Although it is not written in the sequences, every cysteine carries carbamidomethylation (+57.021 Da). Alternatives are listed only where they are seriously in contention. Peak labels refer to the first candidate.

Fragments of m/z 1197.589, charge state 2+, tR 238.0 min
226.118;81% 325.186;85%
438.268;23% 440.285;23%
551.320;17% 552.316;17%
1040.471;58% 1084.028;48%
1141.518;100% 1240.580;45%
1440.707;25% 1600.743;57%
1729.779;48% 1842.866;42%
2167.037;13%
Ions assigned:
y4: 551.320
y9: 1040.471
y10: 1141.518
y11: 1240.580
y13: 1440.707
y14: 1600.743
y15: 1729.779
y16: 1842.866
y19: 2167.037
y19^2: 1084.028
b3: 325.186
b5: 552.316
internal-PQ: 226.118
internal-LPQV: 438.268
Possible sequences:
#1 NLPQVLECSLVTGMDADYQLK, very high
Elemental formula: C103H168N26O35S2
Intensity explained: 97%
Bonds covered: 10 of 20
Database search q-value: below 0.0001
Protein: AsnC family transcriptional regulator (PP_4776, Q88DP7)
Position in protein: 91-111
Residues whose order the peaks leave open: N1-L2, Q4-V5, S9-L10, G13-D17, Y18-K21

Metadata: This sample is of Pseudomonas putida KT2440 origin. Recorded for this sample: strain: PaW85 (KT2440 isogenic); material: whole cells; genotype: rluA deletion; medium: M9 glucose + casamino acids; time: mid-log phase. Proteins were digested with trypsin. The instrument was LTQ Orbitrap XL.